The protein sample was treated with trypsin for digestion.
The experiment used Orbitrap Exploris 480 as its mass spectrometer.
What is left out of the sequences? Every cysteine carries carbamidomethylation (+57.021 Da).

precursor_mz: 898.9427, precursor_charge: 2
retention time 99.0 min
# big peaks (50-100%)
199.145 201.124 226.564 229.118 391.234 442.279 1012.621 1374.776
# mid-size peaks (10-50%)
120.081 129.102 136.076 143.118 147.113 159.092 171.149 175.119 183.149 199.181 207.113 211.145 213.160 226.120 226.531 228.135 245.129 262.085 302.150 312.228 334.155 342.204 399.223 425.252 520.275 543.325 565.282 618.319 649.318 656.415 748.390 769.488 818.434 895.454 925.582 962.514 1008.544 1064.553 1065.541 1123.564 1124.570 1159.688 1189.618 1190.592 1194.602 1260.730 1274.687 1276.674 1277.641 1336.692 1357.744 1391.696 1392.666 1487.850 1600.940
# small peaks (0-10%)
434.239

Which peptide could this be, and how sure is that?
DLLNM(+15.99)ADIFVEEPFK
Match confidence: very strong, 99%

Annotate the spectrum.
* 147.113 = y1
* 391.234 = y3
* 520.275 = y4
* 649.318 = y5
* 748.390 = y6
* 895.454 = y7
* 1008.544 = y8
* 1123.564 = y9
* 1194.602 = y10
* 229.118 = b2
* 342.204 = b3
* 129.102 = y1-H2O
* 1277.641 = y11-CH4SO
* 201.124 = a2
* 120.081 = imm. F
* 1124.570 = y9 isotope

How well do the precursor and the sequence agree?
Using the theoretical m/z of 898.9424, one obtains an error of +0.3 ppm.

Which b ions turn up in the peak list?
b2 and b3.

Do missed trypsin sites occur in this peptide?
No site was missed.